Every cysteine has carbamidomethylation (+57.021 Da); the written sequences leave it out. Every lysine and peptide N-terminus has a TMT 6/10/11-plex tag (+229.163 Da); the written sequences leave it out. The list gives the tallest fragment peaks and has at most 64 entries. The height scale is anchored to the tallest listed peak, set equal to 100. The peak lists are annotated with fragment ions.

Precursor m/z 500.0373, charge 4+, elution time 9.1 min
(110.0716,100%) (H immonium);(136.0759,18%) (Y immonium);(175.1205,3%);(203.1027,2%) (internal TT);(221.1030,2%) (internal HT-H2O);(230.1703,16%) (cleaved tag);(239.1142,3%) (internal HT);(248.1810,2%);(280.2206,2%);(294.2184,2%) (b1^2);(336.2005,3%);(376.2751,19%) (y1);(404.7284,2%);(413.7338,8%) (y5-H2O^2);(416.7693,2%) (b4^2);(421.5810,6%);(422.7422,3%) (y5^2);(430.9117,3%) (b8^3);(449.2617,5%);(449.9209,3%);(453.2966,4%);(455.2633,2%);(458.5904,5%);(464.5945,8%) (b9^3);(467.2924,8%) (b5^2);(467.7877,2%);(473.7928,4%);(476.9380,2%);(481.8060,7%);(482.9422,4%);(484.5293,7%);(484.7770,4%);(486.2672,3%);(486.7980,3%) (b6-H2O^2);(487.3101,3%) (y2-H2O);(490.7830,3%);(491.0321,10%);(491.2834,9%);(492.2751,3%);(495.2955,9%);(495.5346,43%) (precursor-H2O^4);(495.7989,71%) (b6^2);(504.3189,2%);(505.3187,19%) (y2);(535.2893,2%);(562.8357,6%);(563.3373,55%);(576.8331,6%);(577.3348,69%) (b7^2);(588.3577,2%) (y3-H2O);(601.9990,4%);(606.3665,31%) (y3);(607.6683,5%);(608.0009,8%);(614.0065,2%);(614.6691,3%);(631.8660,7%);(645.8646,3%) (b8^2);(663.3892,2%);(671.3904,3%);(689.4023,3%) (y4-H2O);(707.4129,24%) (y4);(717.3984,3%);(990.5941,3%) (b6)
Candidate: KTGSTGYHTTEK - 99%
Formula: C79[13C]12H148N19[15N]3O27; Monoisotopic mass: 1996.1198 Da; Explained intensity: 69%; Bonds covered: 9 of 11; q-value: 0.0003; Measured neutral mass: 1996.120 Da; Order not fixed by the main ion series: T2-S4

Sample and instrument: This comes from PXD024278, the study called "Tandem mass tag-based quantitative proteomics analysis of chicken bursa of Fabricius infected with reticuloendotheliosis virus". This sample is of Gallus gallus origin. Conditions of this sample: strain: specific-pathogen-free chicken; material: bursa of Fabricius; fraction: 5. Protease: trypsin. Note that the data were acquired on Q Exactive Plus with HCD fragmentation.